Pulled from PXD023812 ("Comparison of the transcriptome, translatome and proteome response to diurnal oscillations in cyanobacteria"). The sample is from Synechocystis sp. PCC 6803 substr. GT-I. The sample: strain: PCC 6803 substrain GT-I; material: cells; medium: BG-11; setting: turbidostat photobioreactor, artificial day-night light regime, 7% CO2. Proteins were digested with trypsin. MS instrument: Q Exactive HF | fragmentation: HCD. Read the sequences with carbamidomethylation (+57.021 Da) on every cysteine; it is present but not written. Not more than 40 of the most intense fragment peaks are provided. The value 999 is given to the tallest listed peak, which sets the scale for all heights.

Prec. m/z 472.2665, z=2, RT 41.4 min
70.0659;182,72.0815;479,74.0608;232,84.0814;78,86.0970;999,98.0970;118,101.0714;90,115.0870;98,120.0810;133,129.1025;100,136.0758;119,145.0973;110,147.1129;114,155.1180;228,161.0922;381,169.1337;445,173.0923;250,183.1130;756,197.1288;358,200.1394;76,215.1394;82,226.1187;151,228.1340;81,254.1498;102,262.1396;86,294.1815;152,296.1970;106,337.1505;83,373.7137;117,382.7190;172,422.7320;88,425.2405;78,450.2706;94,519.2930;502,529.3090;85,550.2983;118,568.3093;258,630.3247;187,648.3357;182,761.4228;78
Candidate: (+26.02)-VGIEPQFK
Posterior probability: 85%
Alternative assignments: none in contention
Modified residues: an acetaldehyde adduct on the N-terminus
Monoisotopic mass: 942.5175 Da
Intensity explained: 58%
Order not shown by the fragments: V1-G2, P5-Q6
Peak assignments:
* 70.0659 = Imm-P
* 72.0815 = Imm-V
* 84.0814 = Imm-K-NH3
* 86.0970 = Imm-L/I
* 98.0970 = a1
* 101.0714 = Imm-Q
* 120.0810 = Imm-F
* 129.1025 = y1-H2O
* 147.1129 = y1
* 155.1180 = a2
* 183.1130 = b2
* 226.1187 = int. PQ
* 294.1815 = y2
* 296.1970 = b3
* 425.2405 = b4
* 519.2930 = y4
* 630.3247 = y5-H2O
* 648.3357 = y5
* 761.4228 = y6